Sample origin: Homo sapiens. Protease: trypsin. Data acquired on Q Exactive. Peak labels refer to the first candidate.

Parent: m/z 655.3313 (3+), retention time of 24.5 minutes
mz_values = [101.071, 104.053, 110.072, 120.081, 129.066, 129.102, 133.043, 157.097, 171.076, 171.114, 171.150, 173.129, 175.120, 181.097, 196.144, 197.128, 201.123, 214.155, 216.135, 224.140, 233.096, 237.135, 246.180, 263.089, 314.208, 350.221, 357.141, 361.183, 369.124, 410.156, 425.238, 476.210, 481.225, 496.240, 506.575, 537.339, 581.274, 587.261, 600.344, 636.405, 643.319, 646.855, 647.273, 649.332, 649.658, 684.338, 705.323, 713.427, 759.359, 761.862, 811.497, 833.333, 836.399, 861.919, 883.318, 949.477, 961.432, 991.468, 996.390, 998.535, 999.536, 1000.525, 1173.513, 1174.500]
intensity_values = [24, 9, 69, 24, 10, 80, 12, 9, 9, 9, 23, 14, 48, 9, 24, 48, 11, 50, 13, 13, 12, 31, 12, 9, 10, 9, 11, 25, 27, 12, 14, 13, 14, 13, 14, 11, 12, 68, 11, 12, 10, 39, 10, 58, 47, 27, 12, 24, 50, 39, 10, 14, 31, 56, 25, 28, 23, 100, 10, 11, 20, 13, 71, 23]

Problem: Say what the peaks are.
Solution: y1 = 175.12, y3 = 361.18, y3++ = 181.10, y4 = 476.21, y7 = 833.33, y8 = 961.43, y8++ = 481.23, y10 = 1173.51, y10++ = 587.26, y12++ = 705.32, y13++ = 761.86, y15++ = 861.92, y11-NH3++ = 647.27, b2-H2O = 224.14, b4-NH3 = 425.24, b5-H2O = 537.34, b6-H2O = 636.41, a1 = 101.07, a2 = 214.16, prec-H2O+++ = 649.33, prec-NH3+++ = 649.66, int(LS-CO) = 173.13, int(LS) = 201.12, int(VH) = 237.14, int(LSI) = 314.21, int(LVH) = 350.22, imm(H) = 110.07

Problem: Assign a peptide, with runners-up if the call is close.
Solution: QLSILVHPDKNQDDADR (99%)

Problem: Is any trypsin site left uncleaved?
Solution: The number of missed sites is 1: after K10.

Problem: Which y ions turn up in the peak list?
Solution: y1, y3, y4, y7, y8, y10, y12, y13 and y15.

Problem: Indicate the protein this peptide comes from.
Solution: DnaJ homolog subfamily C member 8 (DNAJC8, O75937), residues 79 to 95.

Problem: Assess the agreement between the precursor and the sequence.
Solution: The calculated m/z equals 655.3326; accordingly, the error equals -2.0 ppm.